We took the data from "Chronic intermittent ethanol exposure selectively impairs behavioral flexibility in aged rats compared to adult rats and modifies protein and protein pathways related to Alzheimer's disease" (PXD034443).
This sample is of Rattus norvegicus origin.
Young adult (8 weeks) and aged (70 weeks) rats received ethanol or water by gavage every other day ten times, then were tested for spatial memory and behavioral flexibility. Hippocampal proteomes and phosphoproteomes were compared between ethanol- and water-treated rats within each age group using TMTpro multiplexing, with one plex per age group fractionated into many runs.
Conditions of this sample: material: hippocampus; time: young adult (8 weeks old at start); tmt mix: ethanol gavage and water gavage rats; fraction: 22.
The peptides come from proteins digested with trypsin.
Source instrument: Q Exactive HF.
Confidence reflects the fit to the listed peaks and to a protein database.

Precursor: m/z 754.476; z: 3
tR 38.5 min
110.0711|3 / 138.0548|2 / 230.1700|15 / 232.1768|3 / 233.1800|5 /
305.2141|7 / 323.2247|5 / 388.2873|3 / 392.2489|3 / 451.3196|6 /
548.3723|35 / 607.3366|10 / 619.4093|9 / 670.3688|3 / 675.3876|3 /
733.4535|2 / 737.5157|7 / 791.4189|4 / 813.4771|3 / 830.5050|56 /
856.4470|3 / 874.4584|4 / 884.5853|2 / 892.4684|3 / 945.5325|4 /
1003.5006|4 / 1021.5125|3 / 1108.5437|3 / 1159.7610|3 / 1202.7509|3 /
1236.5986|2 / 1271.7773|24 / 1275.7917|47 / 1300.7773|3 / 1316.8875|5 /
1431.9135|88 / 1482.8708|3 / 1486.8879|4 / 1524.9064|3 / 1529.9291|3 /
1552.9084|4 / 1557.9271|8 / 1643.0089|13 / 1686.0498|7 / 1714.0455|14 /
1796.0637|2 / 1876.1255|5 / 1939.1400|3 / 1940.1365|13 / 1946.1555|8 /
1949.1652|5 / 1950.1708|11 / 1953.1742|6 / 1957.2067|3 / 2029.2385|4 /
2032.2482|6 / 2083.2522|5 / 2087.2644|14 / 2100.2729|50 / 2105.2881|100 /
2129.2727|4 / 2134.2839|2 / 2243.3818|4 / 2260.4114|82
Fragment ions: 305.2141 is intact tag; 451.3196 is y1; 548.3723 is y2; 619.4093 is y3; 733.4535 is y4; 737.5157 is b1; 813.4771 is y5-17; 830.5050 is y5; 884.5853 is b2; 945.5325 is y6; 1316.8875 is b3; 1431.9135 is b4; 1524.9064 is y8; 1643.0089 is b6; 1686.0498 is a7; 1714.0455 is b7
Proposed peptides:
* (tmtpro)-K(tmtpro)FK(tmtpro)DPNAPK(tmtpro), 99%
PTMs: a TMTpro tag on the N-terminus, a TMTpro tag on K1, a TMTpro tag on K3 and a TMTpro tag on K9 | Molecular formula: C80[13C]28H177N17[15N]8O25 | Calculated monoisotopic mass: 2260.4050 Da | Explained intensity: 34% | Cleavages seen: 8 of 8 | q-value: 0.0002 | Order not fixed by the main ion series: none